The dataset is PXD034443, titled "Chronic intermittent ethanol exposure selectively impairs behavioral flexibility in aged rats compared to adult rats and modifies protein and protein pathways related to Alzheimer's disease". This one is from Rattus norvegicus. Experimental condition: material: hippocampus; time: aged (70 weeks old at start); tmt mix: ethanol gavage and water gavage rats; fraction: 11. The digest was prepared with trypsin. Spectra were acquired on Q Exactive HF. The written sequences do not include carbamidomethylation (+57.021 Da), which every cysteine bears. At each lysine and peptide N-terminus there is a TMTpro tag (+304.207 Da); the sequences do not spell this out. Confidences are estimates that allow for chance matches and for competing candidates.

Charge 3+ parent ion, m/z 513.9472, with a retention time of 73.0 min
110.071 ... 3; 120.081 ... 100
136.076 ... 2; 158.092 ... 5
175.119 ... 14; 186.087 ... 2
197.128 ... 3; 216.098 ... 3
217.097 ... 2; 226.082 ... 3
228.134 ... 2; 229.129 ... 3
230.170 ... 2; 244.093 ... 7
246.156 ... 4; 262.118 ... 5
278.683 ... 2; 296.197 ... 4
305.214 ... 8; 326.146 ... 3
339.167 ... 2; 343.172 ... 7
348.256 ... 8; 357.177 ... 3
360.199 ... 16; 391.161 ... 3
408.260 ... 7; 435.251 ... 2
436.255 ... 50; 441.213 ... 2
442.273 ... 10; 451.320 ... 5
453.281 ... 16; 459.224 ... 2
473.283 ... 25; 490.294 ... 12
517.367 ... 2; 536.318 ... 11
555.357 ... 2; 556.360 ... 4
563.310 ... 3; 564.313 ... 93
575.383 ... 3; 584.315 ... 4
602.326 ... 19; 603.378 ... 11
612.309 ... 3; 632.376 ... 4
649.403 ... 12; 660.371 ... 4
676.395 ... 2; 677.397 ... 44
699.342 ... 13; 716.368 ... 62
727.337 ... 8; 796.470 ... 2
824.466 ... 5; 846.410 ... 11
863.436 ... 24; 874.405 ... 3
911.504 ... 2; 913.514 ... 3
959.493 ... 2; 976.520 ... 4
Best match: MQLFNEINAR
How sure: 0.99
Formula: C61[13C]7H111N17[15N]2O19S
Theoretical neutral mass: 1538.8200 Da
Precursor error: -0.1 ppm
Bond coverage: 9 of 9
Order taken from the database: none
What each peak is: Imm-F = 120.081 | y1-NH3 = 158.092 | y1 = 175.119 | internal NA = 186.087 | internal NE-CO = 216.098 | internal NE-H2O = 226.082 | internal IN = 228.134 | y2-NH3 = 229.129 | internal NE = 244.093 | y2 = 246.156 | internal FN = 262.118 | intact tag = 305.214 | internal NEI-H2O = 339.167 | y3-NH3 = 343.172 | internal NEI = 357.177 | y3 = 360.199 | internal FNE = 391.161 | a1 = 408.260 | b1 = 436.255 | y4 = 473.283 | a2 = 536.318 | b2 = 564.313 | y5-H2O = 584.315 | y5 = 602.326 | a3 = 649.403 | b3-NH3 = 660.371 | b3 = 677.397 | y6-NH3 = 699.342 | y6 = 716.368 | a4 = 796.470 | b4 = 824.466 | y7-NH3 = 846.410 | y7 = 863.436 | y8-NH3 = 959.493 | y8 = 976.520